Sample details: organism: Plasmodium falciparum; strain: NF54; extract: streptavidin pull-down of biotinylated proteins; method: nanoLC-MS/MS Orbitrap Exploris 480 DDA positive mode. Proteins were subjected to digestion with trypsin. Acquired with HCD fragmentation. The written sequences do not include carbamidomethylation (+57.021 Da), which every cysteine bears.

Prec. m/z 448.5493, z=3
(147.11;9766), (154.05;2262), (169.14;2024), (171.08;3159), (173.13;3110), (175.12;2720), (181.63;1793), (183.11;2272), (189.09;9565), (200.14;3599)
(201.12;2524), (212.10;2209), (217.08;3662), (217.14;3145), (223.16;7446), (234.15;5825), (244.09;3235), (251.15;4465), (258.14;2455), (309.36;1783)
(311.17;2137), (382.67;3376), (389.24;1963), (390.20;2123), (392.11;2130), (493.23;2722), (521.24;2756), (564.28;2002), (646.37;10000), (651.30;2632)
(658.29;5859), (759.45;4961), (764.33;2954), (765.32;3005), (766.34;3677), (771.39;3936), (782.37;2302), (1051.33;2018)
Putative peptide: SEENIIHMNEK [0.99]
Modifications: none
Calculated monoisotopic mass: 1342.6187 Da
Precursor error: +5.5 ppm
Intensity explained: 31%
Bonds covered: 6 of 10
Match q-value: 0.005
Termini: one end was not made by the enzyme
Order not shown by the fragments: S1-E2, E3-I5, N9-E10
Peaks accounted for: 147.11 = y1; 390.20 = y3; 521.24 = y4; 658.29 = y5; 771.39 = y6; 564.28 = y9^2; 217.08 = b2; 258.14 = y2-H2O; 189.09 = a2